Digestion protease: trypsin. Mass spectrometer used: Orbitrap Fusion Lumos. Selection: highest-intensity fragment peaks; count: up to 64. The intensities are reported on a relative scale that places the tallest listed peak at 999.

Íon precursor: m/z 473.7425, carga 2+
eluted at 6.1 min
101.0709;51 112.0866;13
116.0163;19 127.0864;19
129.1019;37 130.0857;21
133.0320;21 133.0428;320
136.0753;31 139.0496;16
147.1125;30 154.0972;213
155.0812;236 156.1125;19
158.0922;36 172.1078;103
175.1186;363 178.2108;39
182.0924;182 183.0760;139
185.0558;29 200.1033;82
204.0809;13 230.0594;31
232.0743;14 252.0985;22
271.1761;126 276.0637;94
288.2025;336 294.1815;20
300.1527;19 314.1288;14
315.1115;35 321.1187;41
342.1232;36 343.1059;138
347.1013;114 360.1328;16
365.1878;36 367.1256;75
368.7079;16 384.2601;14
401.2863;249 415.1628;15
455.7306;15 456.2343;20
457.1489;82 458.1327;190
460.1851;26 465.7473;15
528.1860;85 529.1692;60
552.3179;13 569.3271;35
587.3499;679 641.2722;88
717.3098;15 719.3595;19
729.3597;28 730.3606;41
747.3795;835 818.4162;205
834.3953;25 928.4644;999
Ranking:
1. QAC(cam)DAILR, probability 99%
Modifications: carbamidomethylation on C3
Chemical formula: C38H67N13O13S
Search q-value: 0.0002
Order taken from the database: D4-A5
Assignments:
101.0709;51[a1+] 112.0866;13[R-NH3 immonium]
116.0163;19[n/a] 127.0864;19[n/a]
129.1019;37[n/a] 130.0857;21[n/a]
133.0320;21[n/a] 133.0428;320[C(cam) immonium]
136.0753;31[n/a] 139.0496;16[n/a]
147.1125;30[n/a] 154.0972;213[n/a]
155.0812;236[n/a] 156.1125;19[n/a]
158.0922;36[y1-NH3+] 172.1078;103[a2+]
175.1186;363[y1+] 178.2108;39[n/a]
182.0924;182[b2-H2O+] 183.0760;139[b2-NH3+]
185.0558;29[n/a] 200.1033;82[b2+]
204.0809;13[int. AC(cam)-CO] 230.0594;31[n/a]
232.0743;14[int. AC(cam)] 252.0985;22[n/a]
271.1761;126[y2-NH3+] 276.0637;94[int. C(cam)D]
288.2025;336[y2+] 294.1815;20[y5++]
300.1527;19[int. DAI] 314.1288;14[n/a]
315.1115;35[n/a] 321.1187;41[n/a]
342.1232;36[b3-H2O+] 343.1059;138[b3-NH3+]
347.1013;114[int. AC(cam)D] 360.1328;16[b3+]
365.1878;36[y6-H2O++] 367.1256;75[n/a]
368.7079;16[n/a] 384.2601;14[y3-NH3+]
401.2863;249[y3+] 415.1628;15[n/a]
455.7306;15[n/a] 456.2343;20[n/a]
457.1489;82[b4-H2O+] 458.1327;190[b4-NH3+]
460.1851;26[int. C(cam)DAI] 465.7473;15[n/a]
528.1860;85[b5-H2O+] 529.1692;60[b5-NH3+]
552.3179;13[n/a] 569.3271;35[n/a]
587.3499;679[y5+] 641.2722;88[b6-H2O+]
717.3098;15[n/a] 719.3595;19[n/a]
729.3597;28[n/a] 730.3606;41[y6-NH3+]
747.3795;835[y6+] 818.4162;205[y7+]
834.3953;25[n/a] 928.4644;999[n/a]